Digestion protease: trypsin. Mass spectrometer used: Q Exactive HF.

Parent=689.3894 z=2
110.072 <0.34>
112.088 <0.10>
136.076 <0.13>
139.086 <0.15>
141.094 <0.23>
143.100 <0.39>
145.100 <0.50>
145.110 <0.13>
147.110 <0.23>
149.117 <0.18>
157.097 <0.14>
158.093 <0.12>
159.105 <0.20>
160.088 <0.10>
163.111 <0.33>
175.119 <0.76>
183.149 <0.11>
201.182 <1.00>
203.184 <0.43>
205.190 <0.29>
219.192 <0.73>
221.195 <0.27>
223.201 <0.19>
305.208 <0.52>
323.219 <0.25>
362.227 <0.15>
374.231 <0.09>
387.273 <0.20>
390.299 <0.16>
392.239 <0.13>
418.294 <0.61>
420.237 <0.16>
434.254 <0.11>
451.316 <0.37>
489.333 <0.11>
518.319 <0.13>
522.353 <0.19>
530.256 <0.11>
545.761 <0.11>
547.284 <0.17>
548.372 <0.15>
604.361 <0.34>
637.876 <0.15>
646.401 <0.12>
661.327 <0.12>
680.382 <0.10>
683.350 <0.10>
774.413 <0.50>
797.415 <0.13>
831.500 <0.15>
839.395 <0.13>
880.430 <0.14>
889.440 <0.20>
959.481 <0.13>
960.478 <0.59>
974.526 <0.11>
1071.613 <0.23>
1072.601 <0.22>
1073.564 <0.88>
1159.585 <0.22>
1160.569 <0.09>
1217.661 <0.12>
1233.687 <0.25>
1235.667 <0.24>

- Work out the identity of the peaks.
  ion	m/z
y1 +R	175.119
y5	547.284
y6 +N	661.327
y7 +I	774.413
y8 +D	889.440
y9 +A	960.478
b1 +(itraq8)-I	418.294
b2 +A	489.333
b3 +D	604.361
y1-17	158.093
y5-17	530.256
a1	390.299
prec-18(2+)	680.382
immonium R-17	112.088

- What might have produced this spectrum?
  (itraq8)-IADINPTSSR [0.99]